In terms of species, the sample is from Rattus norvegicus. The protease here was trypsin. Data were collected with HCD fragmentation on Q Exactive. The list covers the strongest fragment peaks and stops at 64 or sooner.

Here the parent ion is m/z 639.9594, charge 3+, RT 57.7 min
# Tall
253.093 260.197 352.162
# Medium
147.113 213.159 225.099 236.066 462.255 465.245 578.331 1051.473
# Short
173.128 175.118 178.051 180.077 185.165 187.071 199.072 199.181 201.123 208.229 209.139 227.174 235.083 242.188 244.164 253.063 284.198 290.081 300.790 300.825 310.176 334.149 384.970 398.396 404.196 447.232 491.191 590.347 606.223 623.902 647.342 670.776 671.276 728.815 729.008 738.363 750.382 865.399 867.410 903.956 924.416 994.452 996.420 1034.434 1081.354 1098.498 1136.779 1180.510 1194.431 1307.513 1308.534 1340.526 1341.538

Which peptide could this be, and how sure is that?
- DHVLLC[Carbamidomethyl]EGEDC[Carbamidomethyl]KSDLK: 99%

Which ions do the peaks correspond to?
mz,ion
147.113,y1
185.165,int VL-CO
187.071,int EG
199.181,int LL-CO
213.159,int VL
225.099,a2
227.174,int LL
235.083,b2-H2O
242.188,y2-H2O
253.093,b2
260.197,y2
290.081,int C[Carbamidomethyl]E
334.149,b3-H2O
352.162,b3
447.232,b4-H2O
462.255,y4
465.245,b4
491.191,int DC[Carbamidomethyl]KS
578.331,b5
590.347,y5
670.776,y11^2
671.276,y11^2 13C
728.815,b12^2
738.363,b6
750.382,y6
865.399,y7
867.410,b7
924.416,b8
994.452,y8
1051.473,y9
1180.510,y10

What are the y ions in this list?
y1, y2, y4, y5, y6, y7, y8, y9, y10 and y11.

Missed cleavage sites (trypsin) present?
Yes: after K12 (1 in all).